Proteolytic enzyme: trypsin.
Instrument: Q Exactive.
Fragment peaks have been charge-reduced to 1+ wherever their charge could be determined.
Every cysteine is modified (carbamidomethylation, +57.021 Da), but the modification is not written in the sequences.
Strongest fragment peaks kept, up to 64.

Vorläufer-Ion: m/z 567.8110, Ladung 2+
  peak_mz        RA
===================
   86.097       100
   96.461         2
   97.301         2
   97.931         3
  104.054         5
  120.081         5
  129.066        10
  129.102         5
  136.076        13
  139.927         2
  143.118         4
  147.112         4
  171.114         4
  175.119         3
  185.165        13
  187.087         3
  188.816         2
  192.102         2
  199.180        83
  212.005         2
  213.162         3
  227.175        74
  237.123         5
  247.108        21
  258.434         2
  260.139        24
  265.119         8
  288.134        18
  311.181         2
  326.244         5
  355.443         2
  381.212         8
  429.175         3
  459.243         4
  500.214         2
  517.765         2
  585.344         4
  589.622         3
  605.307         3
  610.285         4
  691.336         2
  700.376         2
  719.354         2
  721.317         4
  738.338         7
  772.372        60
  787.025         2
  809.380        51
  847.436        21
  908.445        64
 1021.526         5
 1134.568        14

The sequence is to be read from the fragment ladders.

Converting the precursor at m/z 567.8110 (2+) to neutral mass gives 1133.607 Da.

y ladder as read from the C-terminus, with water plus a proton (19.018) as the base:
y1 147.112: +128.094 = K
y3 381.212: +234.100 = a gap, perhaps A + Y, or F + S, or H + P
y5 610.285: +229.073 = a gap, perhaps D + N
y6 738.338: +128.053 = Q
y7 809.380: +71.042 = A
y8 908.445: +99.065 = V
y9 1021.526: +113.081 = L/I
Intact peptide (MH+) less the final y ion: 113.09 = L/I

b ladder, starting at 1.007 for a proton, read from the N-terminus:
b2 227.175: +226.168 = tentatively L/I + L/I
b3 326.244: +99.069 = V

Reading, N- to C-terminus: LLVAQ[gap 229.073][gap 234.100]K (unresolved stretches are given as masses). I and L are not distinguished.

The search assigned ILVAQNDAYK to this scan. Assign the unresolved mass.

The gap of 229.073 is ND, calculated 229.070.
The gap of 234.100 is AY, calculated 234.100.
Calculated mass 1133.608 Da; observed 1133.607 Da.

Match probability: 99%
Ions assigned:
86.10  immonium L/I
129.10  y1-18
136.08  immonium Y
143.12  int. VA-28
147.11  y1
171.11  int. VA
185.17  int. LV-28
199.18  a2
213.16  int. LV
227.18  b2
326.24  b3
381.21  y3
429.18  int. AQND
610.29  y5
721.32  y6-17
738.34  y6
809.38  y7
908.45  y8
1021.53  y9